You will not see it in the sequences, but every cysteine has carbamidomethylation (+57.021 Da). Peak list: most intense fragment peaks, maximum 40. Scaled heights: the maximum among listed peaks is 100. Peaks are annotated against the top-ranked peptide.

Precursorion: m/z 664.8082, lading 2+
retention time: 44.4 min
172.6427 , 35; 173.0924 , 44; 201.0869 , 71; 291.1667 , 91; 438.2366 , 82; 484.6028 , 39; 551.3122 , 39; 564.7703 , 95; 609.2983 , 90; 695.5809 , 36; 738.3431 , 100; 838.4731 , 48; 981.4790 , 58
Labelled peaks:
609.30  y5
738.34  y6 +E
564.77  y9++ +FDK
201.09  b2 +AE
173.09  a2
Plausible peptides:
1. AEFDKEAYAER | probable, 90%
Modified residues: none | Theoretical neutral mass: 1327.6044 Da | Error: -2.0 ppm | Source protein: Large ribosomal subunit protein uL10 (rplJ, O67760) | Protein positions: 2-12 | Stretches of unproven order: A1-E2, F3-K5, A7-R11

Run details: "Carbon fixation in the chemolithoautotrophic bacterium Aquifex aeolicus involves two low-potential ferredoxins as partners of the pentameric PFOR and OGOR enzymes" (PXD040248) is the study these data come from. Organism of origin: Aquifex aeolicus. Proteolytic enzyme: trypsin. Which instrument and fragmentation? Q Exactive and HCD.